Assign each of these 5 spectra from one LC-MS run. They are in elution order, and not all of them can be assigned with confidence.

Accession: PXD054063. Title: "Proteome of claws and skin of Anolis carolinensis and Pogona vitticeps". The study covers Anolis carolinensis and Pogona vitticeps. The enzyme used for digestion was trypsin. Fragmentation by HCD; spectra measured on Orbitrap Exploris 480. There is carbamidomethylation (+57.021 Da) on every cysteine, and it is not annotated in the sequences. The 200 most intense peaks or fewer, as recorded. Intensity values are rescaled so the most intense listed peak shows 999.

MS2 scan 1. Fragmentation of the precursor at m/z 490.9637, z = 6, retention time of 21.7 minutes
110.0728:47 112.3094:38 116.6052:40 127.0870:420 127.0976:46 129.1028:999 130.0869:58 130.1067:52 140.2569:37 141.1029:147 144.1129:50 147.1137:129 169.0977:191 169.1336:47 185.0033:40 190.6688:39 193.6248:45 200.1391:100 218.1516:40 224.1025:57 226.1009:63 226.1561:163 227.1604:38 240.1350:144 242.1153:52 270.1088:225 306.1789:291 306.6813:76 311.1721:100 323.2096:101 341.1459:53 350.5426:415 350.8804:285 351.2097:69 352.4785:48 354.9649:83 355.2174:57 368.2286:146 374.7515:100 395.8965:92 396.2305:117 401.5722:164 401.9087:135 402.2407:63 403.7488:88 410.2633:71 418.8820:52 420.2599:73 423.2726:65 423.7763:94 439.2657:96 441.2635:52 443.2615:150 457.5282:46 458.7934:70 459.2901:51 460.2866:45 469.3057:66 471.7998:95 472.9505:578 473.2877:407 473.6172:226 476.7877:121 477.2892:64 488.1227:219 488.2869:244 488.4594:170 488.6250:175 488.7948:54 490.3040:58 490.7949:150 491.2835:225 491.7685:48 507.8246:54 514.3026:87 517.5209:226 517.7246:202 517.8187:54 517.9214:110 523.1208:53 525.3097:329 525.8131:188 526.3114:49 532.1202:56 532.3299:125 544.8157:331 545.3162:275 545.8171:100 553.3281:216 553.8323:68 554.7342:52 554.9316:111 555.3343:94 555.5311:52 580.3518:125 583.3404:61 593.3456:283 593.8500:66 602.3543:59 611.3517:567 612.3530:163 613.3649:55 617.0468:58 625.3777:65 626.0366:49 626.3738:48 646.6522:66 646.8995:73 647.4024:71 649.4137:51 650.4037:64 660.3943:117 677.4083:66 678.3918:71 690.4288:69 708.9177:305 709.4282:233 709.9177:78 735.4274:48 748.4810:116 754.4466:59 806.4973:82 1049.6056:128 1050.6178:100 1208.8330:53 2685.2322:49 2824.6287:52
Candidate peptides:
1) K(carb)DAPVKRPVAPPPKPAAKPAAAKPAGPAAK, 30%
2) (carb)-KDAPVKRPVAPPPKPAAKPAAAKPAGPAAK, 10%
Peak identities (top candidate): {"129.10": "y1-H2O", "472.95": "y16+++", "611.35": "y7", "350.54": "y12+++", "473.29": "y16+++ isotope", "544.82": "b10-NH3++", "525.31": "y12++", "708.92": "y16++", "306.18": "y7++", "350.88": "y12+++ isotope", "593.35": "b11-NH3++", "545.32": "b10-NH3++ isotope", "488.29": "p-NH3^6 isotope", "270.11": "b2-NH3", "488.12": "p-NH3^6", "553.33": "b10++", "169.10": "internal AP", "525.81": "y12++ isotope", "401.57": "b11+++", "226.16": "internal PK", "612.35": "y7 isotope", "443.26": "y5", "141.10": "internal AP-CO", "368.23": "y4-H2O", "240.14": "internal PAA", "401.91": "b11+++ isotope", "147.11": "y1", "1049.61": "y12", "580.35": "y19+++", "476.79": "y11++", "660.39": "y15++", "323.21": "internal PPK", "200.14": "y2-H2O", "311.17": "internal PAAA", "545.82": "b10-NH3++ 2nd isotope", "1050.62": "y12 isotope", "439.27": "internal PAAAK", "514.30": "y6", "306.68": "y7++ isotope", "420.26": "internal PPPK", "553.83": "b10++ isotope", "593.85": "b11-NH3++ isotope", "477.29": "y11++ isotope", "402.24": "b11+++ 2nd isotope", "754.45": "b14-NH3++", "130.09": "y1-NH3", "517.82": "b9++", "341.15": "b3-NH3", "130.11": "y1-H2O isotope", "441.26": "y10++", "144.11": "a1", "526.31": "y12++ 2nd isotope", "193.62": "y4++", "218.15": "y2", "227.16": "internal PK isotope"}

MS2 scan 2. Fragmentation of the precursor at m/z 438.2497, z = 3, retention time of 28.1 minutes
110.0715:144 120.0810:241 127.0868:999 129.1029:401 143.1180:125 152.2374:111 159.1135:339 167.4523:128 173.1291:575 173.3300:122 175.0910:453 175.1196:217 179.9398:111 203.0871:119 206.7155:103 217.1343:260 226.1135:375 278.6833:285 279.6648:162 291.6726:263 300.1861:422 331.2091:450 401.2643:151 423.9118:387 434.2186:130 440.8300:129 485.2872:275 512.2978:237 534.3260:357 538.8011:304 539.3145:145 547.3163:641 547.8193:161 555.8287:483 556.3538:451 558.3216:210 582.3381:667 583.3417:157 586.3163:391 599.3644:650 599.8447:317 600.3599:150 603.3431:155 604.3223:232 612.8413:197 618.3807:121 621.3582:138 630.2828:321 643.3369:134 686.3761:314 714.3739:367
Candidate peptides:
1) AMGRGLQPK(carb)GVR, 90%
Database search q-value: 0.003
Peak identities: {"582.34": "y5-NH3", "599.36": "y5", "547.32": "y10-NH3++", "555.83": "y10++", "175.09": "a2", "331.21": "y3", "300.19": "y5++", "586.32": "b6", "714.37": "b7", "686.38": "a7", "485.29": "y4-NH3", "291.67": "y5-NH3++", "175.12": "y1", "558.32": "a6", "612.84": "y11-NH3++", "547.82": "y10-NH3++ isotope", "583.34": "y5-NH3 isotope", "621.36": "y11++", "203.09": "b2"}

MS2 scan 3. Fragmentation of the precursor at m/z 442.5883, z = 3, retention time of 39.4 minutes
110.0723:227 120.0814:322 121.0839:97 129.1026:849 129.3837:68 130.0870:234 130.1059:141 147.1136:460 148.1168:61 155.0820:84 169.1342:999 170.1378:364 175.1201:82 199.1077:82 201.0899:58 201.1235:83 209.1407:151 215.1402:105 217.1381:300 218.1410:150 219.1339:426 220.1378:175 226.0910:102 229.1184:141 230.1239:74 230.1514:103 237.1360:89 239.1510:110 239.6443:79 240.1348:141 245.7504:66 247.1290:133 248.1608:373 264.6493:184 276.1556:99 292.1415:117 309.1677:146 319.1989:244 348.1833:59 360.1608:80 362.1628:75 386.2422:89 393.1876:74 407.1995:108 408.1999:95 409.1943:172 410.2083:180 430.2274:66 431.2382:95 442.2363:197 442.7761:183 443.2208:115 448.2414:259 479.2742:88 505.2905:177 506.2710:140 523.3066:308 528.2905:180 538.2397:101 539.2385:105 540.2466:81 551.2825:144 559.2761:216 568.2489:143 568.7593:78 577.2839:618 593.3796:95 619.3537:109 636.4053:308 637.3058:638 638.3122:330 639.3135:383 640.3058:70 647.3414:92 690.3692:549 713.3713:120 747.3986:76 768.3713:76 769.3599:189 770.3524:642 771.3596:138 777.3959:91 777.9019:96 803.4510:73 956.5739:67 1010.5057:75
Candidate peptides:
1) K(carb)HTLIIEEATK, 50%
2) (carb)-KHTLIIEEATK, 40%
Peak identities (top candidate): {"129.10": "y1-H2O", "577.28": "y5", "690.37": "y6", "147.11": "y1", "248.16": "y2", "448.24": "y4", "319.20": "y3", "130.09": "y1-NH3", "110.07": "immonium H", "559.28": "y5-H2O", "505.29": "b4-H2O", "309.17": "b2", "130.11": "y1-H2O isotope", "506.27": "b4-NH3", "292.14": "b2-NH3", "619.35": "b5-NH3", "230.15": "y2-H2O", "393.19": "b3-NH3", "803.45": "y7", "430.23": "y4-H2O", "148.12": "y1 isotope"}

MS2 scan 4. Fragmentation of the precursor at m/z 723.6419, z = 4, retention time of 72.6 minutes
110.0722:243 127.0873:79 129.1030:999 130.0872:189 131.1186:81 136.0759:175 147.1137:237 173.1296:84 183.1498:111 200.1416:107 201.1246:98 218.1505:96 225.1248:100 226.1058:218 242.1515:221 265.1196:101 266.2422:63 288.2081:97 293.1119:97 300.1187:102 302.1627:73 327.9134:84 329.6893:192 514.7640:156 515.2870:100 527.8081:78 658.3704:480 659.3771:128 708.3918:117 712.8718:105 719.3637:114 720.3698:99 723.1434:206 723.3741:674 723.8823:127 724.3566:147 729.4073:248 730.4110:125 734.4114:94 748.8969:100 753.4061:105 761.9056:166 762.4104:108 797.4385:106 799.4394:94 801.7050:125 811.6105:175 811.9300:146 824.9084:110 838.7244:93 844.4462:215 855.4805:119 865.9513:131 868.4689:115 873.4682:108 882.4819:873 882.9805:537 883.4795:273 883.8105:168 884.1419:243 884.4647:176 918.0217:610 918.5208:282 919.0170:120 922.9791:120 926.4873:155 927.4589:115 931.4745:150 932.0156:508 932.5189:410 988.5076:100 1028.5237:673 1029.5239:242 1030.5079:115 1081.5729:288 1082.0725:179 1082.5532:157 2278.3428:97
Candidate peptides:
1) LQVLRLDGNEIQRNNVPSDAPLCLR at M+1, 90%
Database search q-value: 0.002
Peak identities: {"882.48": "b15++", "1028.52": "y9", "882.98": "b15++ isotope", "932.02": "b16++", "658.37": "y5", "932.52": "b16++ isotope", "1081.57": "b19++", "883.48": "b15++ 2nd isotope", "729.41": "y6", "1029.52": "y9 isotope", "242.15": "b2", "844.45": "y7", "329.69": "y5++", "1082.07": "b19++ isotope", "514.76": "y9++", "926.49": "y24+++", "931.47": "y8", "659.38": "y5 isotope", "730.41": "y6 isotope", "868.47": "b23+++", "873.47": "b15-H2O++", "300.12": "internal PSD", "225.12": "b2-NH3", "288.21": "y2"}

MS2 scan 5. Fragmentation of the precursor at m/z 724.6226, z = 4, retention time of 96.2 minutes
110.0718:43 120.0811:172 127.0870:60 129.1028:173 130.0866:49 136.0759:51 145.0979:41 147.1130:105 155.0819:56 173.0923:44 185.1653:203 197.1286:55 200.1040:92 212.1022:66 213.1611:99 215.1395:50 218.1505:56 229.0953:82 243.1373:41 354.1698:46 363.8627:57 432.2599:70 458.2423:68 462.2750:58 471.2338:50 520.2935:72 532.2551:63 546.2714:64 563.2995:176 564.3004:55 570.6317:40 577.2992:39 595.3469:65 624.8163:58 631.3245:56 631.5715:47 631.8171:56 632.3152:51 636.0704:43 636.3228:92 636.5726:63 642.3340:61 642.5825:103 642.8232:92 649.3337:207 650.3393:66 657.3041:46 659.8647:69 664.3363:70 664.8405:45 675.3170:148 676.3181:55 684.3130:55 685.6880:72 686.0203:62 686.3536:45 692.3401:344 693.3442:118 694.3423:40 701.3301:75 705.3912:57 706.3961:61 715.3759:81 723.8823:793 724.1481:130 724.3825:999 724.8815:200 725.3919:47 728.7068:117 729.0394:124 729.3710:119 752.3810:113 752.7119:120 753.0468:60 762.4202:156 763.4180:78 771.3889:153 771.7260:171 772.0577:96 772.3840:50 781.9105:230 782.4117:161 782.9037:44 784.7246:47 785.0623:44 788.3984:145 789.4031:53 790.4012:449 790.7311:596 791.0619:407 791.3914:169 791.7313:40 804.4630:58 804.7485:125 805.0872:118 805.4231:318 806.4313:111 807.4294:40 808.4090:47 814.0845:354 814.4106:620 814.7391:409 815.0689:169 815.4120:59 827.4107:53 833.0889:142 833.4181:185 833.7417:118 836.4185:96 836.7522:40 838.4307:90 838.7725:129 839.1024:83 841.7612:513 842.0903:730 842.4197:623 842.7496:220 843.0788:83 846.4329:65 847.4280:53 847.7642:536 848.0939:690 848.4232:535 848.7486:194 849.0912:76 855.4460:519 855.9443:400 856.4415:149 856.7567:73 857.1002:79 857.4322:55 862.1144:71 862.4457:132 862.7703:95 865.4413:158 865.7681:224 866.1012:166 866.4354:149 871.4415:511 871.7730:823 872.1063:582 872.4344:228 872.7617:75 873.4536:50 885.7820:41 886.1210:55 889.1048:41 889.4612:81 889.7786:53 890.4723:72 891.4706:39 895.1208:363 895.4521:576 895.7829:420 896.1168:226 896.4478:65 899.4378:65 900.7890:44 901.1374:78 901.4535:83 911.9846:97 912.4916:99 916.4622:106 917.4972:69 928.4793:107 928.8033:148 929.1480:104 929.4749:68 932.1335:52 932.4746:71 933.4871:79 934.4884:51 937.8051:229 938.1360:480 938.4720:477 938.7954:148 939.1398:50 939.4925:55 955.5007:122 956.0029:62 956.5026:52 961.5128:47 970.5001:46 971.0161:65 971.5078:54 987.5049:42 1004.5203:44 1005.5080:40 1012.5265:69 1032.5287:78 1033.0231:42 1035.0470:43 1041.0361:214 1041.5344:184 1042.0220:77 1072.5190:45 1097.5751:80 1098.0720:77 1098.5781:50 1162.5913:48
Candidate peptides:
1) VLNNMEIGNSLFDEEGSKIVKDLMAK at M+1, 85%
2) VLNN(deam)MEIGNSLFDEEGSKIVKDLMAK, 5%
3) VLN(deam)NMEIGNSLFDEEGSKIVKDLMAK, 5%
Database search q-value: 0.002
Peak identities (top candidate): {"814.41": "b7", "855.45": "y15++", "871.44": "b8", "855.94": "y15++ isotope", "781.91": "y14++", "1041.04": "y19++", "185.17": "a2", "1041.53": "y19++ isotope", "129.10": "y1-H2O", "120.08": "immonium F", "782.41": "y14++ isotope", "856.44": "y15++ 2nd isotope", "955.50": "y17++", "147.11": "y1", "912.49": "y16++ isotope", "213.16": "b2", "911.98": "y16++", "642.82": "y23++++", "1097.58": "y20++", "1032.53": "y19-NH3++", "1098.07": "y20++ isotope", "701.33": "b6", "856.76": "y23+++", "659.86": "y12++", "1012.53": "y18++", "595.35": "y11++", "846.43": "y15-H2O++", "956.00": "y17++ isotope", "706.40": "y6 isotope", "815.41": "b7 isotope", "804.46": "y7", "462.28": "y4", "705.39": "y6", "218.15": "y2", "684.31": "b6-NH3", "956.50": "y17++ 2nd isotope", "1098.58": "y20++ 2nd isotope", "130.09": "y1-NH3", "1072.52": "b10", "1033.02": "y19-NH3++ isotope", "570.63": "y15+++", "577.30": "y5"}